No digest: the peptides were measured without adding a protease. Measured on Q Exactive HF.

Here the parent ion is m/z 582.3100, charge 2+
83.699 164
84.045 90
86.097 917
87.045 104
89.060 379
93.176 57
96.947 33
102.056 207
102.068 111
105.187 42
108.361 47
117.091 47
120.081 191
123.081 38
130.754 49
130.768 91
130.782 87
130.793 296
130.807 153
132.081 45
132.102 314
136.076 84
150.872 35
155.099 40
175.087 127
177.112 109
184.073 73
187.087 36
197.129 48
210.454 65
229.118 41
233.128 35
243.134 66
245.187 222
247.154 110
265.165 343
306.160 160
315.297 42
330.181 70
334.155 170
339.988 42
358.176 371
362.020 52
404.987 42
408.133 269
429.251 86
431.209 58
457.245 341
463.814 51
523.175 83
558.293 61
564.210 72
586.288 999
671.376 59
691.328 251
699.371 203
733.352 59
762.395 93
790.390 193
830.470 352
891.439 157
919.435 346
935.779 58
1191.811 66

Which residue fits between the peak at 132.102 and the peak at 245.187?
Here the gap is 113.085, a match for leucine or isoleucine (L/I) with its residue mass of 113.084.

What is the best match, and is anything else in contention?
FWPPYVELL - very high, 99%

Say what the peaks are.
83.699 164 unknown
84.045 90 E-H2O immonium
86.097 917 L/I immonium
87.045 104 unknown
89.060 379 unknown
93.176 57 unknown
96.947 33 unknown
102.056 207 E immonium
102.068 111 unknown
105.187 42 unknown
108.361 47 unknown
117.091 47 unknown
120.081 191 F immonium
123.081 38 unknown
130.754 49 unknown
130.768 91 unknown
130.782 87 unknown
130.793 296 unknown
130.807 153 unknown
132.081 45 unknown
132.102 314 y1
136.076 84 Y immonium
150.872 35 unknown
155.099 40 unknown
175.087 127 unknown
177.112 109 unknown
184.073 73 unknown
187.087 36 unknown
197.129 48 unknown
210.454 65 unknown
229.118 41 unknown
233.128 35 unknown
243.134 66 unknown
245.187 222 y2
247.154 110 unknown
265.165 343 unknown
306.160 160 a2
315.297 42 unknown
330.181 70 unknown
334.155 170 b2
339.988 42 unknown
358.176 371 internal PPY
362.020 52 unknown
404.987 42 unknown
408.133 269 unknown
429.251 86 unknown
431.209 58 b3
457.245 341 internal PPYV
463.814 51 unknown
523.175 83 unknown
558.293 61 unknown
564.210 72 unknown
586.288 999 internal PPYVE
671.376 59 unknown
691.328 251 b5
699.371 203 internal PPYVEL
733.352 59 unknown
762.395 93 a6
790.390 193 b6
830.470 352 y7
891.439 157 a7
919.435 346 b7
935.779 58 unknown
1191.811 66 unknown

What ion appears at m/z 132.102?
m/z: 132.102 | Ion: y1 | Description: the last residue (L), charge 1+

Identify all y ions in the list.
y1, y2 and y7.

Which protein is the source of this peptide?
Centromere protein K (CENPK, Q9BS16), residues 238 to 246.